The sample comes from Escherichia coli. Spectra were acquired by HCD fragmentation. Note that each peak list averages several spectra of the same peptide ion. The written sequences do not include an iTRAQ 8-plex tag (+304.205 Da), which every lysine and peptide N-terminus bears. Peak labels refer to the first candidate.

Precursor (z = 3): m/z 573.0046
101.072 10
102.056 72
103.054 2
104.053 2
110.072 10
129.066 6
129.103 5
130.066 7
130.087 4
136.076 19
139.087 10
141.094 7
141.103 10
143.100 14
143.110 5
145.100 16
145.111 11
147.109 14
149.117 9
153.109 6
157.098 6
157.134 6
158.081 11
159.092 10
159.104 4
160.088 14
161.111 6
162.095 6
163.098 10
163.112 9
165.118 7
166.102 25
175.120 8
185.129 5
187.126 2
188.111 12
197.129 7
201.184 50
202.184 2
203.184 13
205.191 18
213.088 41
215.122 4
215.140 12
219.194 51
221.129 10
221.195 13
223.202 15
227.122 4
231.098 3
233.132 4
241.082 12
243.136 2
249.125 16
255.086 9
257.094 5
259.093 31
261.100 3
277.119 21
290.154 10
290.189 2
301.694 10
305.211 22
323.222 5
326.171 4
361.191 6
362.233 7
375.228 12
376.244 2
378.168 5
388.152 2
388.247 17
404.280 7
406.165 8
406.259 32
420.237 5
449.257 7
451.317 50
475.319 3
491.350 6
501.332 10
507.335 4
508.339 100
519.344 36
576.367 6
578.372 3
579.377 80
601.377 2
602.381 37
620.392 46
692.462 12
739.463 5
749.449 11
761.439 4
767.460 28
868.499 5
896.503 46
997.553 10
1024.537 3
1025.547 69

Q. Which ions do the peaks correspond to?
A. 102.056 (E immonium), 290.189 (y3²⁺), 305.211 (tag ion), 378.168 (internal TFE), 388.152 (internal FEE-H2O), 406.165 (internal FEE), 406.259 (b1), 451.317 (y1), 491.350 (a2), 501.332 (b2-H2O), 508.339 (y2), 519.344 (b2), 579.377 (y3), 602.381 (b3-H2O), 620.392 (b3), 692.462 (y4), 739.463 (a4), 749.449 (b4-H2O), 767.460 (b4), 868.499 (a5), 896.503 (b5), 997.553 (a6), 1025.547 (b6)

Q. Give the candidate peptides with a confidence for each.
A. TITFEEIAGK (prob. 99%)